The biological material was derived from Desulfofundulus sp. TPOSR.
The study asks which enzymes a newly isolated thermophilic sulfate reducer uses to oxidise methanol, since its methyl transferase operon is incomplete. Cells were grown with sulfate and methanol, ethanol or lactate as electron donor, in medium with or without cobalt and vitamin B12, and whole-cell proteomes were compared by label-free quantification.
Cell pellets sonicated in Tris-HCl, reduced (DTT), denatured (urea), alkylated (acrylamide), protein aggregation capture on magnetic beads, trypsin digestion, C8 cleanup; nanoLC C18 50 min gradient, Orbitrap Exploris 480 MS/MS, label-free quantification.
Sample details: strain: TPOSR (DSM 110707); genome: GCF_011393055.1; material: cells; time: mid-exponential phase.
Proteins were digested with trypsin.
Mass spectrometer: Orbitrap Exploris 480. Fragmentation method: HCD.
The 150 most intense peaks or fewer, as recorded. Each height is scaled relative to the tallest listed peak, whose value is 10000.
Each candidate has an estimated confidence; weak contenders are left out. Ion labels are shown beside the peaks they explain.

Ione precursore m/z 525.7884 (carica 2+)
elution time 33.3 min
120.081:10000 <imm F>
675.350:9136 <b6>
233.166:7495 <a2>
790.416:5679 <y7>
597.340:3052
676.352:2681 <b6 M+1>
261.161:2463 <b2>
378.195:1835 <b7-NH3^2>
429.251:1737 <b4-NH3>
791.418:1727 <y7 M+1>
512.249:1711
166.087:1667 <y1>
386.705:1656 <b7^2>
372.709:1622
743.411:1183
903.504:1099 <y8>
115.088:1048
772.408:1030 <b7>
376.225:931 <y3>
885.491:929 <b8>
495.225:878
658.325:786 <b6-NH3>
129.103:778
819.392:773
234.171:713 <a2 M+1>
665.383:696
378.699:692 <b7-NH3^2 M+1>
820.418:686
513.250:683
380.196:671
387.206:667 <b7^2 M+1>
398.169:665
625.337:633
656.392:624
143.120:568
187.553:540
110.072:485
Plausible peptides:
1) FLGKDNPLF | 98%
Elemental formula: C51H75N11O13
Explained intensity: 75%
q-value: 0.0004
Neutral mass: 1049.562 Da
Peptide ends: one end was not made by the enzyme
Order not shown by the fragments: G3-N6